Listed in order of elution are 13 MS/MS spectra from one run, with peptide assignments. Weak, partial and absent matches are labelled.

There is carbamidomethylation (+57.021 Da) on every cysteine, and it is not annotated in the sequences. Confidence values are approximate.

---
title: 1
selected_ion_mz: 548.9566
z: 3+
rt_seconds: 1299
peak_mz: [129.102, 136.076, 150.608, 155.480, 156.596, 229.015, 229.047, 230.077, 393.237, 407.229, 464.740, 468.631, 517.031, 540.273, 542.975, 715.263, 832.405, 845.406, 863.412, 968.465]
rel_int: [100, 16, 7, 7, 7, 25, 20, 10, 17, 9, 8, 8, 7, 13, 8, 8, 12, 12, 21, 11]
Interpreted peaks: y8 832.405; b7^2 407.229; b8^2 464.740; y1-H2O 129.102; b9-NH3 968.465
Potential peptides:
1) KRKGDEVDGVDEVAK 60%

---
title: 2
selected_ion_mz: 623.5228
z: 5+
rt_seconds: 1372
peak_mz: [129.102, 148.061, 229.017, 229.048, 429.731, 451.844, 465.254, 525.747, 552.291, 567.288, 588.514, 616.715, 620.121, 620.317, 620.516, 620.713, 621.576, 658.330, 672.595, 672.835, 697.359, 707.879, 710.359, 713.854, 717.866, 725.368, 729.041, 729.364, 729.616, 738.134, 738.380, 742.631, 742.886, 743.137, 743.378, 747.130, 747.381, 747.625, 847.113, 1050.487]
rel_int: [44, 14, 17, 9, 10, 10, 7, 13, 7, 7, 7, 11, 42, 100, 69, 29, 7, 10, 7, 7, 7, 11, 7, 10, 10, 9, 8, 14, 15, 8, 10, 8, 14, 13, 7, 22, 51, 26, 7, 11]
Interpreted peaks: no ion series assigned
Potential peptides: no reliable match

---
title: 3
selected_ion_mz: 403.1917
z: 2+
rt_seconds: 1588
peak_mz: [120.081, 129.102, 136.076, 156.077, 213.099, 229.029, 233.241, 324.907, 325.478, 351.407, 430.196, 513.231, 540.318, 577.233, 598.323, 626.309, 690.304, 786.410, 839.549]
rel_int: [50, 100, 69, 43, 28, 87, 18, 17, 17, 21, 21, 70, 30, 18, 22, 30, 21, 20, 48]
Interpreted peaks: b4 430.196; b5 577.233; b6 690.304; b5-CH4SO 513.231
Potential peptides:
1) KEDGM[+15.9949]LP 75%

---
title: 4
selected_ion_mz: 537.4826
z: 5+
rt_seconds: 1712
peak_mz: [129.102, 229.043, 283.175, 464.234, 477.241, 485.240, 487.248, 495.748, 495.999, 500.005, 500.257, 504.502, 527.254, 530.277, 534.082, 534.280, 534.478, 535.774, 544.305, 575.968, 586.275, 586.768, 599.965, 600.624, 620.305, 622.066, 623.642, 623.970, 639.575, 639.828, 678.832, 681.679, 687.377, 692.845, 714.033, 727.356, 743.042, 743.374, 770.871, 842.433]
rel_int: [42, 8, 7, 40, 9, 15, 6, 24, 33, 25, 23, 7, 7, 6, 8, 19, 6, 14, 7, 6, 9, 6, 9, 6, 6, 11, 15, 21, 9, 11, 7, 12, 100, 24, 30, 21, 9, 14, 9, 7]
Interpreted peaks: y5 477.241; y7 687.377; y19^3 681.679; y20^3 714.033; y21^3 743.042; b6 544.305; b11^2 535.774; b11-NH3^2 527.254; precursor-NH3^5 534.082; internal-PGK 283.175; precursor-NH3^5+i 534.280; precursor-NH3^5+2i 534.478; y21^3+i 743.374
Potential peptides:
1) KAGTVSPGKEDPVSSRREDPISAGSR 60%

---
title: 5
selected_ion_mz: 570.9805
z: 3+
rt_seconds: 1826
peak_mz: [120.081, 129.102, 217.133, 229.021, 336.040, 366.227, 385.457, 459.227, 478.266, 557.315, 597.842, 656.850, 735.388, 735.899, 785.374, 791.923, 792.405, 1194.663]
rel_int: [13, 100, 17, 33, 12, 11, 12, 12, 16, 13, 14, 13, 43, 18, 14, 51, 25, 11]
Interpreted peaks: y6 735.388; y7 792.405; y14^2 791.923; y1-H2O 129.102; F immonium 120.081
Potential peptides:
1) KIKSTFVDGLLACMK 60%

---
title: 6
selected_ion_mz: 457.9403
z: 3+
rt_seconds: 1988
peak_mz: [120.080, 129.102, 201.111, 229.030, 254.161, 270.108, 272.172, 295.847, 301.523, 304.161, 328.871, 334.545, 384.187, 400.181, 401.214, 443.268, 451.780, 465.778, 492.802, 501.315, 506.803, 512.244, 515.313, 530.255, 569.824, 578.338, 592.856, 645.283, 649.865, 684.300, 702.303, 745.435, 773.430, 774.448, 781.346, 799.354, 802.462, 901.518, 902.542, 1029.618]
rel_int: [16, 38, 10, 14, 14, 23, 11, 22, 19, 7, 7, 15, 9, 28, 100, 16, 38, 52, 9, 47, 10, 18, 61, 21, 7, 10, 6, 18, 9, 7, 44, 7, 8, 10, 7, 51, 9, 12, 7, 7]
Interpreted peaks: no ion series assigned
Potential peptides: unidentified

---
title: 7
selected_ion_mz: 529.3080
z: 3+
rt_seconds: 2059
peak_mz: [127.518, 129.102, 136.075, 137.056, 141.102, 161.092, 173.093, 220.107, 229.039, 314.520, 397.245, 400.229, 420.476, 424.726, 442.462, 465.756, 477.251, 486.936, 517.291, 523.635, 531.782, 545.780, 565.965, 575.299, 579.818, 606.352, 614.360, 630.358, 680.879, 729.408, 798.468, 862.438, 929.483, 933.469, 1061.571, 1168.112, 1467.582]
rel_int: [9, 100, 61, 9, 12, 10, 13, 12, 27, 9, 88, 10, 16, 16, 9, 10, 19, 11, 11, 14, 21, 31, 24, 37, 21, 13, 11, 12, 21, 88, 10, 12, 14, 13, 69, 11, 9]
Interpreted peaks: y4 397.245; y11^2 630.358; y12^2 680.879; y13^2 729.408; b7^2 400.229; b9 1061.571; precursor-NH3^3 523.635; Y immonium 136.075
Potential peptides:
1) KPTSRTQVYKPPAL 90%

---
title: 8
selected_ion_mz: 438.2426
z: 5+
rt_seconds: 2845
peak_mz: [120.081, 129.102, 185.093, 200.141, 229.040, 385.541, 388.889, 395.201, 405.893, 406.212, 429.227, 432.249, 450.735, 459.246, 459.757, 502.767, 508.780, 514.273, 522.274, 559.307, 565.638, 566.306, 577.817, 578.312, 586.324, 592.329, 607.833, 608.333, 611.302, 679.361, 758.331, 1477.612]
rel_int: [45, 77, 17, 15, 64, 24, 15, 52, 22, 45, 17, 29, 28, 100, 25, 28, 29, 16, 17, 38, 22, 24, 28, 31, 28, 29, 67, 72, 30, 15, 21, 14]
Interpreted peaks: y3 432.249; y8^2 459.246; y9^2 508.780; y10^2 566.306; y14^3 565.638; b9^2 586.324; y1-H2O 129.102; y8-NH3^2 450.735; b9-NH3^2 577.817; F immonium 120.081
Potential peptides:
1) KNLHFRLFDVGGQRSERK 90%

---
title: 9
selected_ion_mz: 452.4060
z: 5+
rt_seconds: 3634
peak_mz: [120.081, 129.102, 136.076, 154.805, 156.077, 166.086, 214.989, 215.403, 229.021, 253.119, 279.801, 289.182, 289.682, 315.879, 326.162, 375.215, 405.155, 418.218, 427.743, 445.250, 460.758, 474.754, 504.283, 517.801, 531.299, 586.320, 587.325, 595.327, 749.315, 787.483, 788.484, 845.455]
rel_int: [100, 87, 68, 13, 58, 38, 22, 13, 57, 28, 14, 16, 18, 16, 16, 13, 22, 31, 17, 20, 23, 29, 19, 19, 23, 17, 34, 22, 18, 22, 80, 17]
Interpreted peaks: no ion series assigned
Potential peptides: unknown

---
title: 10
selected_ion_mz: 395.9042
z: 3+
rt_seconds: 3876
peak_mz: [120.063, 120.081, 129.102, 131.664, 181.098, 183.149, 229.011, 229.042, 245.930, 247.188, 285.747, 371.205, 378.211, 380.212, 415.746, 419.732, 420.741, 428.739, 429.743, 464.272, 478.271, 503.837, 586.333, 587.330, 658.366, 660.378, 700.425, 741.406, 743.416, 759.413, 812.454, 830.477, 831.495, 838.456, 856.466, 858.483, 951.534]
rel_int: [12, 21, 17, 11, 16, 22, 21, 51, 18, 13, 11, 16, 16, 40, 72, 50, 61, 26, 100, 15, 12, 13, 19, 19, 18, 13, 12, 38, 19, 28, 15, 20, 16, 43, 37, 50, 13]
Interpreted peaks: b5 658.366; b6 759.413; b6^2 380.212; b7 858.483; b7^2 429.743; b8^2 478.271; b6-H2O 741.406; b6-H2O^2 371.205; b7-H2O^2 420.741; F immonium 120.081
Potential peptides:
1) KREFPTVPLV 85%

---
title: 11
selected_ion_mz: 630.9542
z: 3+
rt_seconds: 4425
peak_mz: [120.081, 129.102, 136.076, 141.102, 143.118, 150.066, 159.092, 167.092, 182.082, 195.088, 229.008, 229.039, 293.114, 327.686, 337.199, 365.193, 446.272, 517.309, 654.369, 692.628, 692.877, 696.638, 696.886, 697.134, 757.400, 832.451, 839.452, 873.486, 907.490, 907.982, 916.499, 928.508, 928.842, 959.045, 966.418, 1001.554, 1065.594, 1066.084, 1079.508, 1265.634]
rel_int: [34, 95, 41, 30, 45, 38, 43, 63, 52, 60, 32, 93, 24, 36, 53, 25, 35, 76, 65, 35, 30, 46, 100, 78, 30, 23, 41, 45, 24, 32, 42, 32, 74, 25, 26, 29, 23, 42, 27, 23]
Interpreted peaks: y1 182.082; b9 966.418; b10 1079.508; b12 1265.634; y2-H2O 293.114; Y immonium 136.076; W immonium 159.092
Potential peptides:
1) KGHDLNEDGLVSWEEY 90%

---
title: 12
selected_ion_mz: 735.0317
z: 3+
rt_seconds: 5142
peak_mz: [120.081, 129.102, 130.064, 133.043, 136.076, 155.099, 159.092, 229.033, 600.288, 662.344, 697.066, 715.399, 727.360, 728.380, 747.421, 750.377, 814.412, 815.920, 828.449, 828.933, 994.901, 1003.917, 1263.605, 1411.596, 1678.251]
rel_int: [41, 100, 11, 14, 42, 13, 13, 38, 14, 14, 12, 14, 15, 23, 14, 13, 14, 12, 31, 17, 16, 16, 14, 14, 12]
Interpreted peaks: no ion series assigned
Potential peptides: unidentified

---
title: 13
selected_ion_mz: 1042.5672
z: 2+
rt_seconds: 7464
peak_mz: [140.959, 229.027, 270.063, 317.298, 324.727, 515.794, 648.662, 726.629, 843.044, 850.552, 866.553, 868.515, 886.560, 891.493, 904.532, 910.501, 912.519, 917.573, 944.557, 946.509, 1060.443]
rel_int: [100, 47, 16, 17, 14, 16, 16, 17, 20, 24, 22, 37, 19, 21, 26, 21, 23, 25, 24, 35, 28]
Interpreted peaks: no ion series assigned
Potential peptides: no peptide assigned

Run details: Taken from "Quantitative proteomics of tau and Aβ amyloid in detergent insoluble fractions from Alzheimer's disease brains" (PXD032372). Sample: Homo sapiens. Experimental condition: material: frontal cortex; clinical group: Alzheimer's disease. Digestion protease: Lys-N. MS instrument: Orbitrap Eclipse | fragmentation: HCD.